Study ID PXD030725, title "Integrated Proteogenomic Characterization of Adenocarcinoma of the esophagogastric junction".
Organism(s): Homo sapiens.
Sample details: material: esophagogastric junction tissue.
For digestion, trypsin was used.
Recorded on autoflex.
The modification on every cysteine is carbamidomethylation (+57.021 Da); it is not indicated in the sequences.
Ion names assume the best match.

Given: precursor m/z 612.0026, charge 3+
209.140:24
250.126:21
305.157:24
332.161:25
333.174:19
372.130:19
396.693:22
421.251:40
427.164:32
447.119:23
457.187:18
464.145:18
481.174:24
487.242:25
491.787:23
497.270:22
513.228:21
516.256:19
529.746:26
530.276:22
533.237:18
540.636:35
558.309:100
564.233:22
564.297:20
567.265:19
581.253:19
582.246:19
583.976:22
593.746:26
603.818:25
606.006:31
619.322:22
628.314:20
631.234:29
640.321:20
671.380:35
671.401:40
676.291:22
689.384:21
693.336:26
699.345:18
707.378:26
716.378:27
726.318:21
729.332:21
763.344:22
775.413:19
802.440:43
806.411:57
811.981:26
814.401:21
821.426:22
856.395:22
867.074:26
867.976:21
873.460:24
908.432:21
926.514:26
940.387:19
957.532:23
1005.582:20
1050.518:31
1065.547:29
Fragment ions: 421.251 [y3], 558.309 [y4], 671.401 [y5], 802.440 [y6], 867.976 [y14++], 693.336 [b6], 806.411 [b7], 707.378 [b12++], 305.157 [y2-NH3], 606.006 [precursor-H2O+++], 481.174 [internal DNNH]
Best candidate: VDNNHLLLLMIHVFR
Conf.: secure
Runners-up: -
Modifications: none | Chemical formula: C84H136N24O20S | Monoisotopic mass: 1833.0083 Da | Precursor error: -12.2 ppm | Intensity explained: 26% | Backbone bonds with an ion: 7 of 14 | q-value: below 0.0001 | Source protein: Pleckstrin homology domain-containing family M member 2 (PLEKHM2, Q8IWE5) | Species: Homo sapiens | Neutral mass: 1832.986 Da | Order taken from the database: D2-L6, V13-R15